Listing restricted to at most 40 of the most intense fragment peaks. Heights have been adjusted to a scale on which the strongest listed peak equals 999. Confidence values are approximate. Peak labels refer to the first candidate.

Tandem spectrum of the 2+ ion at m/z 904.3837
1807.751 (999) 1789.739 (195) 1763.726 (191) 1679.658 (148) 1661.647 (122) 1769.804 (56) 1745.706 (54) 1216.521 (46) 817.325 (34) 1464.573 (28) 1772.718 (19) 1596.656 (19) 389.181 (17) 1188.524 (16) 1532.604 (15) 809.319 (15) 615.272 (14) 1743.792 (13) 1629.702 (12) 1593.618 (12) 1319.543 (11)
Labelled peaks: 1464.573 -> y12; 1593.618 -> y13 +E; 1532.604 -> b13; 1661.647 -> b14 +E; 1807.751 -> p
Matches: {"LTEMETMQSQLMAEK, carrying a calcium ion in place of two protons (+37.947 Da) at an undetermined site": "40%", "something else": "60%"}

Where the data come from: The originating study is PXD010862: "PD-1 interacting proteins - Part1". The sample analysed here came from Mus musculus. The peptides come from proteins digested with trypsin. MS used: Orbitrap Fusion Lumos. Charge deconvolution was applied to those fragments whose charge was readable.